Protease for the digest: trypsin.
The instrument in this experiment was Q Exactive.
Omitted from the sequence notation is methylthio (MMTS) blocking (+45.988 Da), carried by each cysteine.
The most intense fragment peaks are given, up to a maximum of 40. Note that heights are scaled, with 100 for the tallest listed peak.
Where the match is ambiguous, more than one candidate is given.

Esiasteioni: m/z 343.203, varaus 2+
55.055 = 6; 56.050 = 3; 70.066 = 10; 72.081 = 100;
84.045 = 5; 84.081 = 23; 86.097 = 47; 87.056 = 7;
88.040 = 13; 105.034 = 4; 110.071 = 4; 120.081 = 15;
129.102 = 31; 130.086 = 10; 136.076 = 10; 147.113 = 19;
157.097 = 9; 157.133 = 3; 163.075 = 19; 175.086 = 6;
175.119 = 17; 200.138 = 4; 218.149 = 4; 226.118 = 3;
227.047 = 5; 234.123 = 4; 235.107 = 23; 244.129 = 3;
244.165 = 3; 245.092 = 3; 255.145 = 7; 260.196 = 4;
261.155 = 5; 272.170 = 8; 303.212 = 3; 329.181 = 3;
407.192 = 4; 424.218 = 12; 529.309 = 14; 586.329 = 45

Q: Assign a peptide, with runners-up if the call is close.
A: VGGSLPR (confidence 0.98)

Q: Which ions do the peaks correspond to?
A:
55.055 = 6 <?>; 56.050 = 3 <?>; 70.066 = 10 <imm(P)>; 72.081 = 100 <imm(V)>;
84.045 = 5 <?>; 84.081 = 23 <?>; 86.097 = 47 <imm(L/I)>; 87.056 = 7 <?>;
88.040 = 13 <?>; 105.034 = 4 <?>; 110.071 = 4 <?>; 120.081 = 15 <?>;
129.102 = 31 <a2>; 130.086 = 10 <?>; 136.076 = 10 <?>; 147.113 = 19 <?>;
157.097 = 9 <b2>; 157.133 = 3 <?>; 163.075 = 19 <?>; 175.086 = 6 <?>;
175.119 = 17 <y1>; 200.138 = 4 <?>; 218.149 = 4 <?>; 226.118 = 3 <?>;
227.047 = 5 <?>; 234.123 = 4 <?>; 235.107 = 23 <?>; 244.129 = 3 <?>;
244.165 = 3 <?>; 245.092 = 3 <?>; 255.145 = 7 <y2-NH3>; 260.196 = 4 <?>;
261.155 = 5 <?>; 272.170 = 8 <y2>; 303.212 = 3 <?>; 329.181 = 3 <?>;
407.192 = 4 <?>; 424.218 = 12 <?>; 529.309 = 14 <y5>; 586.329 = 45 <y6>

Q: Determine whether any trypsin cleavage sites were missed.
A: No missed sites.

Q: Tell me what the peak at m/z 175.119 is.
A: m/z 175.119, ion y1, the last residue (R), charge 1+.

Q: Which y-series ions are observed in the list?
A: y1, y2, y5 and y6.

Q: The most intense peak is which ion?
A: m/z 72.081 = imm(V); the immonium ion of valine.